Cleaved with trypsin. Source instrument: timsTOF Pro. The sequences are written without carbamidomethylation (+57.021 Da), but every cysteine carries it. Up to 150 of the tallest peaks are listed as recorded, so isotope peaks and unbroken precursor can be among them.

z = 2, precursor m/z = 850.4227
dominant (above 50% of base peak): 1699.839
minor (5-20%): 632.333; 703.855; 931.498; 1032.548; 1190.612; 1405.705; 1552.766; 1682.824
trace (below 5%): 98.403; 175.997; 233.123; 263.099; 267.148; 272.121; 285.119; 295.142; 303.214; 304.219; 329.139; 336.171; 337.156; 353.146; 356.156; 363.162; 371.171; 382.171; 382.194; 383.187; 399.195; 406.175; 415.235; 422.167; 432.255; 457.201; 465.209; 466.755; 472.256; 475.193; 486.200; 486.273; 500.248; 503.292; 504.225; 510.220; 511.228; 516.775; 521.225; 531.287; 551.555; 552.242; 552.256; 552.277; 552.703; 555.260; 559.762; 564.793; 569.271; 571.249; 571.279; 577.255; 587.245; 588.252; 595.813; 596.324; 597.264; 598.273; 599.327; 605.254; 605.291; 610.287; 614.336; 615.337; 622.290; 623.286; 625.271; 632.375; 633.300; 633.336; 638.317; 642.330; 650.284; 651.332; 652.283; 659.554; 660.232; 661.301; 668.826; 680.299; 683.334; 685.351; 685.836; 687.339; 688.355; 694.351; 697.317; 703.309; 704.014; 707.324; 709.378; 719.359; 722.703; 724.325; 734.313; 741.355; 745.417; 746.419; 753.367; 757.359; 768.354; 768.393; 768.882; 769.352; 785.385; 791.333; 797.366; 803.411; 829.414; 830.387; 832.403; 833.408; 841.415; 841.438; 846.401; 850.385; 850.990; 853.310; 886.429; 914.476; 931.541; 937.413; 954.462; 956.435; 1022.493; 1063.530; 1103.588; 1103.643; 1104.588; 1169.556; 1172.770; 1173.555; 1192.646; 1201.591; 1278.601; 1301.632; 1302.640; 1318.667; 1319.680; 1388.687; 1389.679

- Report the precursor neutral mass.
  Neutral mass: 1698.831 Da; formula: (m/z − 1.00728) × 2.

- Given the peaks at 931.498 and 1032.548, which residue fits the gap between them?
  gap=101.050; residue=threonine (T); residue mass=101.048

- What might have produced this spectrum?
  FFSQSATWIEAERK (0.99)

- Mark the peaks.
  prec at 1699.839, y12 at 1405.705, y7 at 931.498, y8 at 1032.548, y10 at 1190.612, y13 at 1552.766, y5 at 632.333, a2 at 267.148, y12-17 at 1388.687, y5 13C at 633.336, y4 at 503.292, y11 at 1318.667, y6 at 745.417, y6 13C at 746.419, b13-18^2 at 768.354, y2 at 303.214, y9 at 1103.588, b5 at 597.264, y11 13C at 1319.680, int FSQ at 363.162, y7-17 at 914.476, y8^2 at 516.775, b2 at 295.142, y10^2 at 595.813, a5 at 569.271, y9 13C at 1104.588, b3 at 382.171, int ATWI at 472.256, y3 at 432.255, y11-17^2 at 651.332, y12-18^2 at 694.351, y2 13C at 304.219, b6-18 at 650.284, prec-18^2 at 841.415, y12-17 13C at 1389.679, y11-17 13C at 1302.640, int WIEA at 500.248, b8-18 at 937.413, y11-17 at 1301.632

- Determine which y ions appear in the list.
  y2, y3, y4, y5, y6, y7, y8, y9, y10, y11, y12 and y13.

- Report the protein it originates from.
  Ladderlectin-like (LOC113105138, A0A6P6PM08, Carassius auratus), residues 59 to 72 (shared; other genes: 4).